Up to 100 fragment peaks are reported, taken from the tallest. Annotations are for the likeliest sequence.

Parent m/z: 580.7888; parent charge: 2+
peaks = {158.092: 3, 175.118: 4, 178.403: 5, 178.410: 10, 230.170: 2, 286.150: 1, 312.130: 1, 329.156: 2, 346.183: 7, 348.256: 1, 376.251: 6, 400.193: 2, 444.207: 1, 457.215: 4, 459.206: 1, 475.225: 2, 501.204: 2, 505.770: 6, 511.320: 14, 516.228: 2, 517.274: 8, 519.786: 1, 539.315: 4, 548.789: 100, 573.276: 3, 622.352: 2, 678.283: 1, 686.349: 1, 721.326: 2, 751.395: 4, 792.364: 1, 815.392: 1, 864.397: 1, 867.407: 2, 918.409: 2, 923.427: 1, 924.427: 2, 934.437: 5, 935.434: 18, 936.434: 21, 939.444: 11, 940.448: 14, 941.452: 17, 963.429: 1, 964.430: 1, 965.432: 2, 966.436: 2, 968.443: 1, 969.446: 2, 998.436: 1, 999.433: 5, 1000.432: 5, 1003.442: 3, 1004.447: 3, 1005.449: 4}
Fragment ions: precursor-CH4SO(2+) at 548.789 | a2 at 511.320 | y3 at 346.183 | b1 at 376.251 | b2 at 539.315 | y1 at 175.118 | y4-H2O at 457.215 | b4-CH4SO at 751.395 | y1-NH3 at 158.092 | b3-CH4SO at 622.352 | y6-CH4SO at 721.326 | y3-NH3 at 329.156 | y4 at 475.225 | b3 at 686.349 | b4 at 815.392 | b6-H2O at 968.443 | a1 at 348.256
Possible peptides: {"[TMTpro]-AYM[Oxidation]ENGR": "confident, 99%"}
Modified residues: a TMTpro tag on the N-terminus and oxidation on M3
Precursor error: +1.2 ppm
Backbone bonds with an ion: 5 of 6
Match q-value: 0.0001
From protein: Xaa-Arg dipeptidase (PM20D2, Q8IYS1)
Species: Homo sapiens
Observed mass: 1159.563 Da
Order taken from the database: N5-G6

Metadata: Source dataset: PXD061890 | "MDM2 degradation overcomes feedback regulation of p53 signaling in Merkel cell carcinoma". Source organism: Homo sapiens. Enzymatic digestion was performed using trypsin. Fragmentation by HCD; spectra measured on Orbitrap Fusion Lumos.